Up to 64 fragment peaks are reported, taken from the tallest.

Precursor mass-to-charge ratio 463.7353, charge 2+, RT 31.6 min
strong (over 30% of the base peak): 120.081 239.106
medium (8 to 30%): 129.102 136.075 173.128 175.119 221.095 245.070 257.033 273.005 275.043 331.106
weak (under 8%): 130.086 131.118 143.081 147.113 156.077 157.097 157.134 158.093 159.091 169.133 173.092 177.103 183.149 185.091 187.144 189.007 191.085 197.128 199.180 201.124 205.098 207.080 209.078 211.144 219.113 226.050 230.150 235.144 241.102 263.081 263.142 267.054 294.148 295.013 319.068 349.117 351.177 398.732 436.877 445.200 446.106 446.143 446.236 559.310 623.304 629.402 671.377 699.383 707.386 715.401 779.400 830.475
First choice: FGVSELM[+15.9949]K
Probability correct: 0.80
Close rivals: none
Interpreted peaks:
| m/z | ion |
|---|---|
| 147.11 | y1 |
| 294.15 | y2 |
| 623.30 | y5 |
| 779.40 | y7 |
| 205.10 | b2 |
| 129.10 | y1-H2O |
| 130.09 | y1-NH3 |
| 230.15 | y2-CH4SO |
| 559.31 | y5-CH4SO |
| 715.40 | y7-CH4SO |
| 177.10 | a2 |
| 120.08 | imm(F) |

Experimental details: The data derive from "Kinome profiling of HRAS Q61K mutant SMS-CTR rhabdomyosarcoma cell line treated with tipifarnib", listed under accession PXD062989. The origin of the sample is Homo sapiens. Enzymatic digestion was performed using trypsin. Instrument: Q Exactive HF, HCD.